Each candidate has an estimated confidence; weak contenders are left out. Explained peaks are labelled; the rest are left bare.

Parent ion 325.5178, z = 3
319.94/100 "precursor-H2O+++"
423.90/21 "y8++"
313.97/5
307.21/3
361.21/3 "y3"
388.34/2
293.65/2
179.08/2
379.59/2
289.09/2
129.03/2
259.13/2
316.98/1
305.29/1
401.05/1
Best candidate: KAQTGKGER (99%)
Calculated mass: 973.5305 Da | Precursor error: +1.1 ppm | Stretches of unproven order: A2-K6, G7-R9

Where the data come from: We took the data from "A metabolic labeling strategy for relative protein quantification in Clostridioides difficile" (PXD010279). Derived from Clostridioides difficile 630. The sample: strain: 630Δerm; material: cells; extract: cytosolic protein fraction; medium: brain heart infusion (BHI) complex medium; time: late exponential phase; internal standard: 15N-labelled cells grown on 15N-CDCM. Cleavage enzyme: trypsin. Fragmentation was carried out by CID, with LTQ Orbitrap Velos as the instrument. MS2 resolution: low (0.5 m/z tolerance).